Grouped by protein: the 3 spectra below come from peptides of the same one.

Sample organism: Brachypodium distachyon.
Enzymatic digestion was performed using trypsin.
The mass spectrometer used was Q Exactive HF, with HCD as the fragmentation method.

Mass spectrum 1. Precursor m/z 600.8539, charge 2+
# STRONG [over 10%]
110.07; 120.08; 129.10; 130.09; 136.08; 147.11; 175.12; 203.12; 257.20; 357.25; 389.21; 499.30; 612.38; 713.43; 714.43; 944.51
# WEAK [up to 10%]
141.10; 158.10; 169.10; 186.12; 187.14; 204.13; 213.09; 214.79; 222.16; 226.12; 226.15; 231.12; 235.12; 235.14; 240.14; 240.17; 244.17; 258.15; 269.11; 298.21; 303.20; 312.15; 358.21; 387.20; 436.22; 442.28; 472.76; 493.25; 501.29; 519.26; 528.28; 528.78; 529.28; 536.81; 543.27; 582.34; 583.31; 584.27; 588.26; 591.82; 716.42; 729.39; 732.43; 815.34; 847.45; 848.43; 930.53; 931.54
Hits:
1. KKPDVFEPLK: 0.99
Matched peaks: 129.10 y1-H2O, 944.51 y8, 147.11 y1, 357.25 y3, 120.08 F immonium, 257.20 b2, 130.09 y1-NH3, 472.76 y8++, 312.15 internal PDV, 732.43 y6, 847.45 y7, 536.81 y9++, 240.17 b2-NH3, 358.21 b6++

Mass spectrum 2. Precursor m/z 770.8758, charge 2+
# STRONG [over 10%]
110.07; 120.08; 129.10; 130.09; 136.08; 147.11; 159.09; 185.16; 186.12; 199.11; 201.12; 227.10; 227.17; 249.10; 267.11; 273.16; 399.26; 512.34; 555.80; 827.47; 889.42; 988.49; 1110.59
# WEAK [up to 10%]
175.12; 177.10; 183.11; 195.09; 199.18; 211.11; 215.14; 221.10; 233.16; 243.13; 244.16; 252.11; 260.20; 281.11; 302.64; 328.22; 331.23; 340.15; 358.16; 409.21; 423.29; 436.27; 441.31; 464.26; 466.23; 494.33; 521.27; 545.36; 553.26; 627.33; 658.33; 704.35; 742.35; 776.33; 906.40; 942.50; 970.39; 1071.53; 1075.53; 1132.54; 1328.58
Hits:
1. LVGGHYDFVSGKFD: 0.99
Matched peaks: 120.08 F immonium, 185.16 a2, 110.07 H immonium, 273.16 internal SGK, 136.08 Y immonium, 988.49 b9, 889.42 b8, 553.26 y5, 281.11 y2, 742.35 b7, 627.33 b6, 464.26 b5, 1132.54 b11, 436.27 a5, 409.21 y3, 466.23 y4, 1075.53 b10, 1328.58 y12, 704.35 b13++, 252.11 internal GGH

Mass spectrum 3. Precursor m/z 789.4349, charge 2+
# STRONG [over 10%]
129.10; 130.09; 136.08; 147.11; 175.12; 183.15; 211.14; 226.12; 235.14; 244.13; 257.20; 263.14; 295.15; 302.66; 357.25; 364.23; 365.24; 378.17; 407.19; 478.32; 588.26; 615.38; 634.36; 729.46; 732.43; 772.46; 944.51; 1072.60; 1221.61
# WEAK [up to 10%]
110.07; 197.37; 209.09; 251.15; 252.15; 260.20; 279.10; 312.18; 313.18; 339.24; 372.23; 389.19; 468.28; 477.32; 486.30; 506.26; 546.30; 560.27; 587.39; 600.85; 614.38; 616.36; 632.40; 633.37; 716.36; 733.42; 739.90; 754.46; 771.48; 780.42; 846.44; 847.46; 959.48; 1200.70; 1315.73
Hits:
1. VYDKKPDVFEPLK: 0.99
Matched peaks: 944.51 y8, 129.10 y1-H2O, 357.25 y3, 244.13 internal DK, 235.14 a2, 634.36 b5, 136.08 Y immonium, 147.11 y1, 1072.60 y9, 257.20 internal KK, 378.17 b3, 1221.61 b10, 263.14 b2, 732.43 y6, 183.15 internal PL-CO, 211.14 internal PL, 588.26 internal PDVFE, 407.19 internal YDK, 130.09 y1-NH3, 486.30 y4, 1315.73 y11, 506.26 b4, 372.23 internal DKK, 600.85 y10++, 739.90 y12++, 1200.70 y10, 468.28 y4-H2O, 260.20 y2, 339.24 y3-H2O, 279.10 internal YD, 780.42 precursor-H2O++, 847.46 y7, 846.44 b7

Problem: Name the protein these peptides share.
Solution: Carbonic anhydrase (LOC100834303, A0A0Q3GCH7).

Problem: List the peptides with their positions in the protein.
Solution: VYDKKPDVFEPLK (93-105), KKPDVFEPLK (96-105), LVGGHYDFVSGKFD (259-272).

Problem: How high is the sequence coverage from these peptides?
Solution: A total of 27 of 276 residues (10%).